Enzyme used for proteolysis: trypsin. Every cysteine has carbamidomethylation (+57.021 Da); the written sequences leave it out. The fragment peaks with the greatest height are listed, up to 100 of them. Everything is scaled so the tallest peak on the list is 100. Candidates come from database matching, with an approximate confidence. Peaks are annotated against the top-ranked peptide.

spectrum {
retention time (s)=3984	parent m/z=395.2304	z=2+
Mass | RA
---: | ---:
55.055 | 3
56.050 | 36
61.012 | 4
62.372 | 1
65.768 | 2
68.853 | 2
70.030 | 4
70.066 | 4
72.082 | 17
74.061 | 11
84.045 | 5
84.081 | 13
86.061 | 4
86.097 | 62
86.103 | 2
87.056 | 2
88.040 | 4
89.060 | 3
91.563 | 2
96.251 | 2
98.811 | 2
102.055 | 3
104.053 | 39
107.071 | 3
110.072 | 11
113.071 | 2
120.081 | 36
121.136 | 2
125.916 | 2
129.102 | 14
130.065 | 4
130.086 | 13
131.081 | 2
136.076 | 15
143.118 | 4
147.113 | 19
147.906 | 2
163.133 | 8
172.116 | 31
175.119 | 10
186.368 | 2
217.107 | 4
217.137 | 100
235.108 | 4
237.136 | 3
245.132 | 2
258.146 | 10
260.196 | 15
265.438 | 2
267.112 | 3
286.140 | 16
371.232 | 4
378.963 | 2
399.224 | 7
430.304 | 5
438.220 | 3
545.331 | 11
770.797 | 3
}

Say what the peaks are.
147.113 -> y1; 260.196 -> y2; 430.304 -> y4; 545.331 -> y5; 245.132 -> b2; 129.102 -> y1-H2O; 130.086 -> y1-NH3; 217.137 -> a2; 286.140 -> internal IDG; 399.224 -> internal IDGL; 84.081 -> K-NH3 immonium; 86.097 -> L/I immonium; 88.040 -> D immonium; 104.053 -> M immonium

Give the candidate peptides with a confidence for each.
MIDGLIK
Assignment confidence: probable

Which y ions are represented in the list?
y1, y2, y4 and y5.

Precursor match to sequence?
theoretical_mz=395.2306; error=-0.5 ppm.